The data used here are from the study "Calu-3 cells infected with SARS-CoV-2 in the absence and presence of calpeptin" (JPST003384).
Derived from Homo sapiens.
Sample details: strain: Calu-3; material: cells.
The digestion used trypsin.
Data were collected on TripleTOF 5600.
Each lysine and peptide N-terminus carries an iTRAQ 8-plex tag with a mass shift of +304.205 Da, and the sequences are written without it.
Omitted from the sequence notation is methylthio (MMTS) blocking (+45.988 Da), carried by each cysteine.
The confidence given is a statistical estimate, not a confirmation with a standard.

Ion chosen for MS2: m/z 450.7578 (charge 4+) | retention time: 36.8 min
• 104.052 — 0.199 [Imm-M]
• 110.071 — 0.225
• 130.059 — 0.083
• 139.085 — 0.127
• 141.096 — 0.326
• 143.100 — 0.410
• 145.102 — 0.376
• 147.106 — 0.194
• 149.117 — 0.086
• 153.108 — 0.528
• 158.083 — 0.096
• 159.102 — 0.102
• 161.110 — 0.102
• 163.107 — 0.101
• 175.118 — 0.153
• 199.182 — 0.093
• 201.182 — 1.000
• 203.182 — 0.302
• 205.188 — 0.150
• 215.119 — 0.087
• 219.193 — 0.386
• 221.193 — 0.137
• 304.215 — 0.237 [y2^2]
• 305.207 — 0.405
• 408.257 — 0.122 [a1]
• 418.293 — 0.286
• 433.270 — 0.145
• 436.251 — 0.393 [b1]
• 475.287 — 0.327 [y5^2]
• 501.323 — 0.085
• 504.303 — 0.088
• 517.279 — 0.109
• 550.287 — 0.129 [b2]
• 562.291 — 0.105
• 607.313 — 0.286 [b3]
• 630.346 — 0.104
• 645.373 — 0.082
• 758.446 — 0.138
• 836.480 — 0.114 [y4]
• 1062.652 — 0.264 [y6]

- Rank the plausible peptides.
  MNGMLLNDRK (high, 99%)